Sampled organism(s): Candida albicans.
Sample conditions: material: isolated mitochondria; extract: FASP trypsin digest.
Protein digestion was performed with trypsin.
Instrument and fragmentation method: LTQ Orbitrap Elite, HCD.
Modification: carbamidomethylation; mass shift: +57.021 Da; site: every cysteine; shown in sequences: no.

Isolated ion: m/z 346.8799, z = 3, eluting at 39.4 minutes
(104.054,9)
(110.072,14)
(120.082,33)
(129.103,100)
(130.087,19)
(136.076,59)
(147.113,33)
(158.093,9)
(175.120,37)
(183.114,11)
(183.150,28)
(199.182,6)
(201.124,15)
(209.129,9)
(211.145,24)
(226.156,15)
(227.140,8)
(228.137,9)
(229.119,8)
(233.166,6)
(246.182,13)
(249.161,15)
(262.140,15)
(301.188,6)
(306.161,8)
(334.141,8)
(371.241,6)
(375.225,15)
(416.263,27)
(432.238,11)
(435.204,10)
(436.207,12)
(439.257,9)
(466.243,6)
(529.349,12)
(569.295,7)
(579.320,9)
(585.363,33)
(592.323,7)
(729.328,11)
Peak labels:
147.11	y1 +K
262.14	y2 +D
375.23	y3 +I
585.36	y5 +PI
229.12	b2 +ID
129.10	y1-H2O
130.09	y1-NH3
201.12	a2
Ranked matches:
1) IDPKPIIDK	99%
PTMs: none | Elemental formula: C48H83N11O14 | Matched intensity: 34% | Bond coverage: 5 of 8 | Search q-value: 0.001 | Organism: Candida albicans | Precursor neutral mass: 1037.618 Da | Order not shown by the fragments: I1-D2, P3-K4, P5-I6